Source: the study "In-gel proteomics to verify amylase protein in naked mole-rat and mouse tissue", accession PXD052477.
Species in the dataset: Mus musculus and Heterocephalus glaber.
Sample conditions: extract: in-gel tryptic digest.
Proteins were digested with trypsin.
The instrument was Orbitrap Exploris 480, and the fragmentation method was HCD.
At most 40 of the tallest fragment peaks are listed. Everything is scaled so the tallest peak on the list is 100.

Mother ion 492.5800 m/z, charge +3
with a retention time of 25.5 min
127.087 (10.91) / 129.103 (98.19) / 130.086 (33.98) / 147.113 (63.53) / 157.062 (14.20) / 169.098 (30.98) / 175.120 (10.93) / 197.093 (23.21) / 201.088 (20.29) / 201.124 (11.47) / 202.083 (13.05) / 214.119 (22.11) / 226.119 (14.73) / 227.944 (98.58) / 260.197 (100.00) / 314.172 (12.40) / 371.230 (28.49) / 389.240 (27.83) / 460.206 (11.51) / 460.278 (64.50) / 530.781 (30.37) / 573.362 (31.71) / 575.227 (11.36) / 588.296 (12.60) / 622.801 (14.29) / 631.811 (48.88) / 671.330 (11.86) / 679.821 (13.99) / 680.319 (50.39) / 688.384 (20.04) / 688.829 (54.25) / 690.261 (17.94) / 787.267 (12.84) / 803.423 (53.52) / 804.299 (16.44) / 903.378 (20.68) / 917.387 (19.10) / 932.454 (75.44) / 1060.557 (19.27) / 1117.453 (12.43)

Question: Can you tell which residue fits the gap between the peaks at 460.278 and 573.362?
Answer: A residue mass of 113.084, that of leucine or isoleucine (L/I), matches the observed gap of 113.084.

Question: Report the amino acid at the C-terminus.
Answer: Lysine, K.

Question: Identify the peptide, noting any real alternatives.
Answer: VNSDKEDDIAELK (prob. 99%)

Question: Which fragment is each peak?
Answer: y1-H2O at 129.103, y1-NH3 at 130.086, y1 at 147.113, b2-NH3 at 197.093, internal AE at 201.088, internal NS at 202.083, b2 at 214.119, y2 at 260.197, internal IAE at 314.172, y3-H2O at 371.230, y3 at 389.240, internal SDKE at 460.206, y4 at 460.278, y9++ at 530.781, y5 at 573.362, y10++ at 588.296, y11-H2O++ at 622.801, y11++ at 631.811, y12-H2O++ at 679.821, y12-NH3++ at 680.319, y6 at 688.384, y12++ at 688.829, y7 at 803.423, b8 at 903.378, y8 at 932.454, y9 at 1060.557

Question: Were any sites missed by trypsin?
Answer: The peptide has 1, after K5.

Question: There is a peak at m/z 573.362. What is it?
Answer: For m/z 573.362, the assignment is y5: the last 5 residues (IAELK), charge 1+.